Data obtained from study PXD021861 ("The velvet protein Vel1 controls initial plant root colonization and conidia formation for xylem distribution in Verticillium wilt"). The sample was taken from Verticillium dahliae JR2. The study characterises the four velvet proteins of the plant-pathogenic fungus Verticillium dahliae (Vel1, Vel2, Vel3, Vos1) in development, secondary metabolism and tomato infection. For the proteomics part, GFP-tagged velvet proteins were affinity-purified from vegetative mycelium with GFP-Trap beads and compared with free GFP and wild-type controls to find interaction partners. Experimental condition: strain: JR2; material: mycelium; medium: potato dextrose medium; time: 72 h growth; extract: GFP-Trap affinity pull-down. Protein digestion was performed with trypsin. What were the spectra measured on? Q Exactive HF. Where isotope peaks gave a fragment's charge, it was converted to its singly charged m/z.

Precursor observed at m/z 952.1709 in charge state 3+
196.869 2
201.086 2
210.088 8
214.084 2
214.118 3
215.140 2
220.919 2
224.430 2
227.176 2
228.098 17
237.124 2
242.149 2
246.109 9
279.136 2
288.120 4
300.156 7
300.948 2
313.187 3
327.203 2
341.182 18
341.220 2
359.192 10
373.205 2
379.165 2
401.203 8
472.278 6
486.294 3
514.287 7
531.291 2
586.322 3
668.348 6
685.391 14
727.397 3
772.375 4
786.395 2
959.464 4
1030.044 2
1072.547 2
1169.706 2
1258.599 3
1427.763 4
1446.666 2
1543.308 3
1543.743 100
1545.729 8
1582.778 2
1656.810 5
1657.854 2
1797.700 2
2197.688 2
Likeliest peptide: [Carbamidomethyl]-STLINVLTGELIPTSGEIYQHENIR - leaning
Measured neutral mass: 2853.491 Da
Assigned peaks: 214.118 -> NV internal, 215.140 -> TL internal, 227.176 -> LI internal, 228.098 -> b2-H2O, 246.109 -> b2, 288.120 -> TGE internal, 300.156 -> GEL internal, 327.203 -> INV internal, 341.182 -> b3-H2O, 341.220 -> LIN internal, 359.192 -> b3, 401.203 -> LTGE internal, 472.278 -> b4, 531.291 -> y4, 586.322 -> b5, 668.348 -> y5, 685.391 -> b6, 772.375 -> y13²⁺, 959.464 -> y7, 1072.547 -> y8, 1258.599 -> y10, 1543.743 -> y13, 1656.810 -> y14